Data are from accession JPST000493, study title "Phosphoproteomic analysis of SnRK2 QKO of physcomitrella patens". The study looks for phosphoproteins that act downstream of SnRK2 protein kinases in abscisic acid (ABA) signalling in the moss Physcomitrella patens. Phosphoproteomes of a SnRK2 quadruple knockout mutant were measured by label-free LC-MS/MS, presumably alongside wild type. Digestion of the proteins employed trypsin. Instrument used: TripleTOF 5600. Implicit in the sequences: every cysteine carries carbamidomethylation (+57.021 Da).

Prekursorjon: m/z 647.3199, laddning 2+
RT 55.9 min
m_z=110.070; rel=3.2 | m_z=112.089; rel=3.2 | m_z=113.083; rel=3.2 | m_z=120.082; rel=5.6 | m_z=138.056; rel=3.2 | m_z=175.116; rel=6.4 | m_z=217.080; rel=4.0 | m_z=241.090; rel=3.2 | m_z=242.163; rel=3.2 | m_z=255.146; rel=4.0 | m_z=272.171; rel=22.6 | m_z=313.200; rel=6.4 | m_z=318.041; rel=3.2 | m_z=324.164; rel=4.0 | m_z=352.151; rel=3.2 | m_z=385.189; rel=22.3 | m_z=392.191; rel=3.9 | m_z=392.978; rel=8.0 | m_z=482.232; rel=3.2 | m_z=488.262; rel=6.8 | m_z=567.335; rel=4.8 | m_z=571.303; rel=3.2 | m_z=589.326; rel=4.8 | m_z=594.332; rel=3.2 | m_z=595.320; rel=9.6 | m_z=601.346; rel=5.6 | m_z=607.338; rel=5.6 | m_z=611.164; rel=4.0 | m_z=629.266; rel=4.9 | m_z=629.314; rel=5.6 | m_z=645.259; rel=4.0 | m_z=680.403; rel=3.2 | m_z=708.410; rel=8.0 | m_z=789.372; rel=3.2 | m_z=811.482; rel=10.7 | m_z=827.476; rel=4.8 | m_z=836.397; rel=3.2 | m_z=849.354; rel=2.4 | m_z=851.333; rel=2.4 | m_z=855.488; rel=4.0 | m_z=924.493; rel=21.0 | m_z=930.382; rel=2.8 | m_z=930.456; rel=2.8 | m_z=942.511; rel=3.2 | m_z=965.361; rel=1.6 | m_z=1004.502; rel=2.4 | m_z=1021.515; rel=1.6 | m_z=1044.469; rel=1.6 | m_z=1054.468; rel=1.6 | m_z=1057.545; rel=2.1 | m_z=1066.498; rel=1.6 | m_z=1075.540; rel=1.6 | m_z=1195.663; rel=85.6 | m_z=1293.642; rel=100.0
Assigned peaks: 175.116: y1+, 272.171: y2+, 385.189: b3+, 482.232: b4+, 595.320: b5+, 708.410: b6+, 855.488: b7+, 255.146: y2-NH3+, 488.262: y4-H3PO4+, 601.346: y5-H3PO4+, 811.482: y7-H3PO4+, 924.493: b8-H3PO4+, 242.163: a2+, 827.476: a7+, 1293.642: p+, 120.082: immonium F
Best candidate: (+42.01)-ARDPILFS(+79.97)PR
Confidence: 99%
PTMs: acetylation on the N-terminus and phosphorylation on S8; Elemental formula: C55H89N16O18P; Calculated monoisotopic mass: 1292.6278 Da; Mass error: -2.0 ppm; Intensity explained: 53%; Backbone bonds with an ion: 7 of 9; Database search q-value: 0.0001; Residues whose order the peaks leave open: A1-D3